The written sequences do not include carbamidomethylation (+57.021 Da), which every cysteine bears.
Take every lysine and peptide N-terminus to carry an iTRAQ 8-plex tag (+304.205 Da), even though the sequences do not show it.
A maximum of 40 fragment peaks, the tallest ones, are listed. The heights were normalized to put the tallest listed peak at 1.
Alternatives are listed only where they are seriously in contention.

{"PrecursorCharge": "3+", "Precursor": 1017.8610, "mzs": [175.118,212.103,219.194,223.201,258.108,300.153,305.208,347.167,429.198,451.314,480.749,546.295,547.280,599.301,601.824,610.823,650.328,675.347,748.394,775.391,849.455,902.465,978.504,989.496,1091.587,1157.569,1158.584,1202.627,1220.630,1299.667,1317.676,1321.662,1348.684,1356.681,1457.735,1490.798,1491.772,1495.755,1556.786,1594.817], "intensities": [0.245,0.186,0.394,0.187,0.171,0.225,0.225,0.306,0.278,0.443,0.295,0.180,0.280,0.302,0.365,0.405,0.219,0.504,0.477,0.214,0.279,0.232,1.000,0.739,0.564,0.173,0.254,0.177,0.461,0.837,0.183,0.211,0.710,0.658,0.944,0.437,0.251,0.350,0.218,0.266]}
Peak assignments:
y1 +R 175.118
y3 +GD 347.167
y5 +SI 547.280
y6 +Q 675.347
y8 +NI 902.465
y9 +S 989.496
y11 +NV 1202.627
y12 +P 1299.667
y12++ 650.328
y13 +G 1356.681
y14 +T 1457.735
y15 +V 1556.786
b5 849.455
b6 +E 978.504
b7 +L 1091.587
b8 +E 1220.630
b9 +Q 1348.684
b10 +F 1495.755
b11 +V 1594.817
internal PN 212.103
internal EQ 258.108
Proposed peptide: TNN(deam)LTELEQFVTGPNVSNIQSIGDR 0.50 or TN(deam)NLTELEQFVTGPNVSNIQSIGDR 0.45
Species: Phaeodactylum tricornutum
Observed mass: 3050.561 Da

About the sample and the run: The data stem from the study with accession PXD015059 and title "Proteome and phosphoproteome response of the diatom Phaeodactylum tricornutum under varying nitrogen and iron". Material from Phaeodactylum tricornutum was analysed. Conditions of this sample: material: cells. Cleavage enzyme: trypsin. Instrument used: LTQ Orbitrap Velos.